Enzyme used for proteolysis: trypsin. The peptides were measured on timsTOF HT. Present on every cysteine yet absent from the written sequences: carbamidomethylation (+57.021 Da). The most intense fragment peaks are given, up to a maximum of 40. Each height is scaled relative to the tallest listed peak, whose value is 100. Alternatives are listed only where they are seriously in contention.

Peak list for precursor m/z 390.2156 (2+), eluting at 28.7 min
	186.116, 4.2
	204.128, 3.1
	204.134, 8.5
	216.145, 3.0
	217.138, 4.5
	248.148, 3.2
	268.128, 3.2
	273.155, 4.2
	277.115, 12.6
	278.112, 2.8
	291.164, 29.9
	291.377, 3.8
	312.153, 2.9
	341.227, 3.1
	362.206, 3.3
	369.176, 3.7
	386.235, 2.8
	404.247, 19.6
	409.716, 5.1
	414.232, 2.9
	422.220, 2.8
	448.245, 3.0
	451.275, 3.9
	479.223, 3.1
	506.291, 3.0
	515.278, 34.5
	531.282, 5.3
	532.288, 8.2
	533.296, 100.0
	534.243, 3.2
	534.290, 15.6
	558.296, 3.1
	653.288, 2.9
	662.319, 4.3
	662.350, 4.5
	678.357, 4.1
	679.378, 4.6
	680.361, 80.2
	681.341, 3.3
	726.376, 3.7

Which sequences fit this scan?
VFEISGK, very strong, 99%

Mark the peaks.
y2	204.13
y3-H2O	273.16
int. FE	277.12
y3	291.16
y4-H2O	386.24
y4	404.25
y5-H2O	515.28
y5	533.30
b5-H2O	558.30
y6-H2O	662.35
y6	680.36

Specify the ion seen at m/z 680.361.
The peak at m/z 680.361 is y6: the last 6 residues (FEISGK), charge 1+.

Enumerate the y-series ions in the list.
y2, y3, y4, y5 and y6.

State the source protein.
ATP citrate synthase (NEF87_000073, A0ABY6HKG4), residues 93 to 99.

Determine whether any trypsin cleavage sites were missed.
Missed cleavages: none.